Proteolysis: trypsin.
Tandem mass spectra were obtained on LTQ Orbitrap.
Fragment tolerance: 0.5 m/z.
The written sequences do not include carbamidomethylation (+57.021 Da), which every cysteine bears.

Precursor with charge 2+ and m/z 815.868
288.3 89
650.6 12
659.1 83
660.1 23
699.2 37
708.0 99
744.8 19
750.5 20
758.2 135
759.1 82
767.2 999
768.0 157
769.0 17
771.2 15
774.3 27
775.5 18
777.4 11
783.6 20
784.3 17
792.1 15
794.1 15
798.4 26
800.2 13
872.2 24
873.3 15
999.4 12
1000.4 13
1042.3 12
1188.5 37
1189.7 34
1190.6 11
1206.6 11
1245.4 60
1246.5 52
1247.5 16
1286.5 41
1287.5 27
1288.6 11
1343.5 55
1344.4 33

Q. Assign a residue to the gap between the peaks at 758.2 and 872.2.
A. gap=114.0; residue=asparagine (N); residue mass=114.0

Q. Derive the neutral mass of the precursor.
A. Neutral mass: 1629.721 Da; formula: (m/z − 1.00728) × 2.

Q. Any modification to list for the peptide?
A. Yes. The peptide carries the following: phosphorylation on S10.

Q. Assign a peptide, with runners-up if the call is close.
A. TDKPFGINGS(+79.97)MDLR - 99%

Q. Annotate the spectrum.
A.
* 288.3 = y2
* 758.2 = y6
* 872.2 = y7
* 1286.5 = y11
* 708.0 = y12^2
* 1343.5 = b12
* 774.3 = y7-H3PO4
* 1188.5 = y11-H3PO4
* 659.1 = y12-H3PO4^2
* 999.4 = b10-H3PO4
* 1245.4 = b12-H3PO4
* 767.2 = precursor-H3PO4^2
* 759.1 = y6 M+1
* 775.5 = y7-H3PO4 M+1
* 1189.7 = y11-H3PO4 M+1
* 1246.5 = b12-H3PO4 M+1
* 1287.5 = y11 M+1
* 1344.4 = b12 M+1

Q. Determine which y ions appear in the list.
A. y2, y6, y7, y11 and y12.

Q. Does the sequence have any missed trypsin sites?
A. It has none.

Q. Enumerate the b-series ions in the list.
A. b12.